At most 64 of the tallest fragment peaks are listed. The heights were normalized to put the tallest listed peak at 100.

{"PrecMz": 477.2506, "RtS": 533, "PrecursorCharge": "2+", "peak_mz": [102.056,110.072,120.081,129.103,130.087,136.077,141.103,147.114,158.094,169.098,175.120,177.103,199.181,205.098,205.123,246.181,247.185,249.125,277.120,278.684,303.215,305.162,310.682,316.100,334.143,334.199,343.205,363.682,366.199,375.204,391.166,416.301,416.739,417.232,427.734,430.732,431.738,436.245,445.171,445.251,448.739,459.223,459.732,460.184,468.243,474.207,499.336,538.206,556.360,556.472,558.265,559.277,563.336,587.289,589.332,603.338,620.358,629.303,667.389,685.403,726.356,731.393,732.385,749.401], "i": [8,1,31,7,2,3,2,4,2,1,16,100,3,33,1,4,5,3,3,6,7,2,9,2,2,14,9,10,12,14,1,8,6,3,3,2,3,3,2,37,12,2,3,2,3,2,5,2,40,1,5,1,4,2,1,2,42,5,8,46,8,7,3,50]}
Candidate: GFEGM[Oxidation]IKR (99%)
Mods: oxidation on M5
Precursor error: +6.9 ppm
Protein: Large ribosomal subunit protein uL3 (rplC, A0A8S0WWA4)
Location: 120-127
Species: Acididesulfobacillus acetoxydans
Order taken from the database: none
Explained peaks: y1 at 175.120 | y2 at 303.215 | y3 at 416.301 | y4 at 563.336 | y5 at 620.358 | y5^2 at 310.682 | y6 at 749.401 | y6^2 at 375.204 | y7^2 at 448.739 | b2 at 205.098 | b3 at 334.143 | b4 at 391.166 | y1-NH3 at 158.094 | y4-CH4SO at 499.336 | y5-CH4SO at 556.360 | y5-NH3 at 603.338 | y5-CH4SO^2 at 278.684 | y6-CH4SO at 685.403 | y6-H2O at 731.393 | y6-CH4SO^2 at 343.205 | y6-H2O^2 at 366.199 | y7-CH4SO^2 at 416.739 | b6-CH4SO at 587.289 | a2 at 177.103 | p-CH4SO^2 at 445.251 | p-H2O^2 at 468.243 | internal FE-CO at 249.125 | internal FE at 277.120 | imm E at 102.056 | imm F at 120.081

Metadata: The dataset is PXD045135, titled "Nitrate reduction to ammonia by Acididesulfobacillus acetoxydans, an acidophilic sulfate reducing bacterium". Species sampled: Acididesulfobacillus acetoxydans. The sample: strain: DSM 29876; material: cells; medium: anoxic basal medium with glycerol and yeast extract; time: mid-exponential phase; treatment: sulfate as electron acceptor (20 mM sulfate). The digest was prepared with trypsin. The peptide ions were fragmented by HCD; the mass spectrometer was Orbitrap Exploris 480.